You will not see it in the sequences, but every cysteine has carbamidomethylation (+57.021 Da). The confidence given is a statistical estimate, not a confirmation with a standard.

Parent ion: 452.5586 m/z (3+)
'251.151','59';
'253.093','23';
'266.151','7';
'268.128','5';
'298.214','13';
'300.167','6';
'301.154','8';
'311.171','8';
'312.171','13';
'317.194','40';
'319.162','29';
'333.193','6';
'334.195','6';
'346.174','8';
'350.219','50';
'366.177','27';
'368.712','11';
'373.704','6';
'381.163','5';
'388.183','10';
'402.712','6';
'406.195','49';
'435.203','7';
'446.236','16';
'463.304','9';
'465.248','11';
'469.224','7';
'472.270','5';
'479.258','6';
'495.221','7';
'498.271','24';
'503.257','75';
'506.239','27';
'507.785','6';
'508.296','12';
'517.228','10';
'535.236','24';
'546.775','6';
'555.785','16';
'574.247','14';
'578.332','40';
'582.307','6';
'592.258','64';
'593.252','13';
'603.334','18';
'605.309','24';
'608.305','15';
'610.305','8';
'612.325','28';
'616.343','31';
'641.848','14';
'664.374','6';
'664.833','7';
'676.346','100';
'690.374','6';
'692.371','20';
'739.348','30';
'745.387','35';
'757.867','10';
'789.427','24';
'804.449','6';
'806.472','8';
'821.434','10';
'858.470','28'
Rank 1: IHVIDWGESN(+0.98)GK
Certainty: high, 95%
Could also be: none
Modifications: deamidation on N10
Molecular formula: C60H90N16O20
Matched intensity: 32%
Protein match: NAD glycohydrolase translocation F5/8 type C domain-containing protein (MXAN_2312, Q1D9Z1)
Fragment ions: 319.162: y3; 406.195: y4; 535.236: y5; 592.258: y6; 251.151: b2; 350.219: b3; 463.304: b4; 578.332: b5; 821.434: b7; 301.154: y3-H2O; 388.183: y4-H2O; 517.228: y5-H2O; 574.247: y6-H2O; 381.163: y7-NH3++; 373.704: b6-H2O++; 465.248: internal-HVID

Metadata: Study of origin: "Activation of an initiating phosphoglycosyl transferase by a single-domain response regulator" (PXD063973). Organism of origin: Myxococcus xanthus DK 1622. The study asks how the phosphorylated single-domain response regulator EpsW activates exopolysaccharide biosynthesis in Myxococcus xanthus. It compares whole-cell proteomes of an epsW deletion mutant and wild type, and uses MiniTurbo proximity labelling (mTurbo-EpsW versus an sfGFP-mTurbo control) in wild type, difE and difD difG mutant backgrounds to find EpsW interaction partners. Sample details: strain: DK1622 background; material: cells. Protease used: trypsin. The spectra come from Orbitrap Exploris 480, and fragmentation was by HCD.